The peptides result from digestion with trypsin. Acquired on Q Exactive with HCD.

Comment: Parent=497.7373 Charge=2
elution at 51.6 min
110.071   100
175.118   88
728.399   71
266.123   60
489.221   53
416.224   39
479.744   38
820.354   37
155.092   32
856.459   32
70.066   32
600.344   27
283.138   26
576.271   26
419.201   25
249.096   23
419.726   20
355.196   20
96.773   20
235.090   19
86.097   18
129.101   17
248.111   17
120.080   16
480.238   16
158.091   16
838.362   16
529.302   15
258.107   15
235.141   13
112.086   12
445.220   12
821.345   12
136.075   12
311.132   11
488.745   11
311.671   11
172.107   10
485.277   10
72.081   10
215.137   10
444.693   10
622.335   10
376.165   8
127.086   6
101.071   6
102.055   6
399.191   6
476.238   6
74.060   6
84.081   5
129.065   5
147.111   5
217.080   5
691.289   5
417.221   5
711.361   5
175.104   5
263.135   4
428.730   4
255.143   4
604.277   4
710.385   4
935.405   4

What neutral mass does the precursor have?
M = (m/z − 1.00728) × 2 = 993.460 Da.

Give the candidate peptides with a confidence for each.
RFDANTDR
Confidence: fairly high

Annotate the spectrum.
- 175.118: y1
- 576.271: y5
- 691.289: y6
- 838.362: y7
- 419.201: b3
- 604.277: b5
- 820.354: b7
- 158.091: y1-NH3
- 821.345: y7-NH3
- 489.221: parent-NH3(2+)
- 74.060: imm T
- 112.086: imm R-NH3
- 120.080: imm F